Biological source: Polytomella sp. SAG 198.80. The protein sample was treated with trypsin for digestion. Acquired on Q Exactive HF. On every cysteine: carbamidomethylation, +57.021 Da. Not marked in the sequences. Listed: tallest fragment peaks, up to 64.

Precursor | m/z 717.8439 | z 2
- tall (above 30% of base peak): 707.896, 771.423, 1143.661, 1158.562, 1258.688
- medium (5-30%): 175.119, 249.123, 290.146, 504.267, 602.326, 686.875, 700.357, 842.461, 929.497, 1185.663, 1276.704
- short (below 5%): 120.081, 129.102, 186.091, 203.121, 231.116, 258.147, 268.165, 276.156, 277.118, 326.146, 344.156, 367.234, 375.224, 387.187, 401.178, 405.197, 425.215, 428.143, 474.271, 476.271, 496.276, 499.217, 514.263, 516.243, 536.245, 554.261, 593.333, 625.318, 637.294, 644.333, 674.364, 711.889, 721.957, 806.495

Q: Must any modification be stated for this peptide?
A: None to report.

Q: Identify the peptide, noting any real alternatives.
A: FEGGDSAPAVVEEK, secure, 99%

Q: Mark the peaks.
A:
mz,ion
276.156,y2 +EK
405.197,y3 +E
504.267,y4 +V
674.364,y6 +AV
771.423,y7 +P
842.461,y8 +A
929.497,y9 +S
1158.562,y12 +GGD
277.118,b2 +FE
129.102,y1-18
258.147,y2-18
387.187,y3-18
249.123,a2
268.165,int PAV
367.234,int PAVV
496.276,int PAVVE
625.318,int PAVVEE
120.081,imm(F)

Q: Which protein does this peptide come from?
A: Cytochrome b5 heme-binding domain-containing protein (PPAR00522_LOCUS2311, A0A7S0ULC0, Polytomella parva), residues 79 to 92.

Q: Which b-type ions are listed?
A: b2.

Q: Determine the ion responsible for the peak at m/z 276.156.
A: The peak at m/z 276.156 comes from y2, that is, the last 2 residues (EK), charge 1+.